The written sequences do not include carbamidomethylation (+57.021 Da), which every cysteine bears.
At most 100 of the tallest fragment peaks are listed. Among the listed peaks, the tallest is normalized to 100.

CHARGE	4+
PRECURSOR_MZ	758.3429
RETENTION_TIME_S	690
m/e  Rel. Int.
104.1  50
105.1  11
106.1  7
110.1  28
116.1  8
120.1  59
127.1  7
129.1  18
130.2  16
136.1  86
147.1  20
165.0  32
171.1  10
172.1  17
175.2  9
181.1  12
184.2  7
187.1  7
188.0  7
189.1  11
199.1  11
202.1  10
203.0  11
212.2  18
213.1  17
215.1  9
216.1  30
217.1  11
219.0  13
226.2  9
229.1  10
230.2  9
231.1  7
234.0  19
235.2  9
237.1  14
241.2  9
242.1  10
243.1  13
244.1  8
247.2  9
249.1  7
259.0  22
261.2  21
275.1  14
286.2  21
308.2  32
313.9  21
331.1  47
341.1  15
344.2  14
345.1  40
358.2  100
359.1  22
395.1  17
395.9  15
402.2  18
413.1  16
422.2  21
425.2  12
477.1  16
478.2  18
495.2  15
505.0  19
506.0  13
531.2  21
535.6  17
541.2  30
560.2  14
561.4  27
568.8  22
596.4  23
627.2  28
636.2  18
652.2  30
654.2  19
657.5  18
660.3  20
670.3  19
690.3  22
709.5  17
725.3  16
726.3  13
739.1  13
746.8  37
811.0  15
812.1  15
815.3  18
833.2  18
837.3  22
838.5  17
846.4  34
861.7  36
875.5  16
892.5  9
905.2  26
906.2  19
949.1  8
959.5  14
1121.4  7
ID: FCNFTYMGNSSTELEQHFLQTHPNK
Confidence in the match: secure
Modifications: only the fixed ones | Formula: C133H192N36O42S2 | Intensity explained: 39% | Cleavages seen: 14 of 24 | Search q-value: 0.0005
Ions assigned:
358.2 → y3+
136.1 → imm(Y)
120.1 → imm(F)
104.1 → imm(M)
746.8 → y12++
861.7 → y14++
308.2 → b2+
652.2 → b5-H2O+
541.2 → y13+++ or a4+
110.1 → imm(H)
905.2 → y15++
596.4 → y5+
359.1 → y3+ isotope
837.3 → y7+
422.2 → b3+
261.2 → y2+
147.1 → y1+
670.3 → b5+
129.1 → y1-H2O+
478.2 → y4-NH3+
815.3 → b6-H2O+
495.2 → y4+
811.0 → y13++
1121.4 → y9+

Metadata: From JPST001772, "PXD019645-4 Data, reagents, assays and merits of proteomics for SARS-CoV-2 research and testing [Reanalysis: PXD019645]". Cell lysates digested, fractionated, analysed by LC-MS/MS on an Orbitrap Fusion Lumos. The protease here was trypsin. Instrument of acquisition: Orbitrap Fusion Lumos. MS2 resolution: low (0.5 m/z tolerance).